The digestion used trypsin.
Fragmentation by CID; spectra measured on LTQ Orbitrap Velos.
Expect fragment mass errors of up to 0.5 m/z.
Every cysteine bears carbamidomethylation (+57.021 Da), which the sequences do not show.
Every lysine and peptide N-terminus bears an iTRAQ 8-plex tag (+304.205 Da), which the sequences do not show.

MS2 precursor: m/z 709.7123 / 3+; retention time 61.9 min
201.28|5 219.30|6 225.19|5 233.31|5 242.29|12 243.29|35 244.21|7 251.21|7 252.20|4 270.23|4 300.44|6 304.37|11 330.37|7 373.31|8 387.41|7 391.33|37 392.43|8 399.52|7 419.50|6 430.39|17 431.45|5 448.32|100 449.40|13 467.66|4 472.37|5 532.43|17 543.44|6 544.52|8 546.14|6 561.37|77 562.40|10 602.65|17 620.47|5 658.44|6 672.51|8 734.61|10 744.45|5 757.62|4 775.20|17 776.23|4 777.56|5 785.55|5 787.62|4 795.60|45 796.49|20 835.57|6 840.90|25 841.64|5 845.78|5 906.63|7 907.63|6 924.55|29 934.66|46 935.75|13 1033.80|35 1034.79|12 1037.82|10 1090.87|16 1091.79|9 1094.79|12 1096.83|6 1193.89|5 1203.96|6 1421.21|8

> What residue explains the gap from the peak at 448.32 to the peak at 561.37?
The gap equals 113.05 and corresponds to leucine or isoleucine (L/I), which has a residue mass of 113.08.

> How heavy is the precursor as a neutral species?
2126.115 Da, the result of (m/z minus 1.00728) times 3.

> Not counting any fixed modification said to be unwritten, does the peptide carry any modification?
No reportable modification.

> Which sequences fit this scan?
NLSDTVVGLESFIGSER
Match probability: 0.99

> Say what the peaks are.
304.37 = y2 | 373.31 = y3-H2O | 391.33 = y3 | 392.43 = y3 isotope | 419.50 = b1 | 430.39 = y4-H2O | 448.32 = y4 | 449.40 = y4 isotope | 532.43 = b2 | 543.44 = y5-H2O | 544.52 = y5-NH3 | 546.14 = b8++ | 561.37 = y5 | 562.40 = y5 isotope | 602.65 = b9++ | 734.61 = b4 | 775.20 = b12-H2O++ | 777.56 = y7-H2O | 795.60 = y7 | 796.49 = y7 isotope | 835.57 = b5 | 840.90 = b13++ | 924.55 = y8 | 934.66 = b6 | 935.75 = b6 isotope | 1033.80 = b7 | 1034.79 = b7 isotope | 1037.82 = y9 | 1090.87 = b8 | 1091.79 = b8 isotope | 1094.79 = y10 | 1193.89 = y11 | 1203.96 = b9

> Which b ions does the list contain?
b1, b2, b4, b5, b6, b7, b8, b9 and b13.